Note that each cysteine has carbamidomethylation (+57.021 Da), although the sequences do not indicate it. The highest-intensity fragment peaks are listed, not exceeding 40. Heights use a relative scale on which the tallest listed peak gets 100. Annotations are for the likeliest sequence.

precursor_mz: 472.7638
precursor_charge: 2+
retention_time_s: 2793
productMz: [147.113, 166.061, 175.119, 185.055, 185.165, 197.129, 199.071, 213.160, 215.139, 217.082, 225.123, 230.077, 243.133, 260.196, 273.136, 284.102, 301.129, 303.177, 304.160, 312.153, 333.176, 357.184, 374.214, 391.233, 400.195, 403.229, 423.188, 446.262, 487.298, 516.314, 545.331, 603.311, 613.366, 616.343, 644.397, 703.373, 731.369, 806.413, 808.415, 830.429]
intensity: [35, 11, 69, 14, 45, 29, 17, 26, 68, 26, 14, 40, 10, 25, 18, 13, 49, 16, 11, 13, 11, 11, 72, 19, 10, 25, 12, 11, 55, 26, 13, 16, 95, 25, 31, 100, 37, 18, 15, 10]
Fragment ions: {"b2": 301.13, "y1": 147.11, "y6": 644.40, "y7^2": 391.23, "a2": 273.14, "y5": 545.33, "y3": 333.18, "y4": 446.26, "b3": 400.20}
Shortlist:
- YHVVLGEK, 99%
Mods: none | Monoisotopic mass: 943.5127 Da | Backbone bonds with an ion: 6 of 7 | Measured neutral mass: 943.513 Da
Another precursor seems to contribute: ELSEIAQR, charge 2, m/z 473.25; its peaks: y1 175.12, b2 243.13, y2 303.18, y3 374.21, y4 487.30, y5 616.34, y6 703.37

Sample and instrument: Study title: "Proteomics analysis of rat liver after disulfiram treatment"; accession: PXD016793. In terms of species, the sample is from Rattus norvegicus. Recorded for this sample: strain: Sprague-Dawley; material: liver; treatment: none (standard diet alone); dose: 0 mg/kg body weight; medium: standard diet; time: 12 weeks. Enzyme used for proteolysis: trypsin. These are HCD spectra acquired on Q Exactive.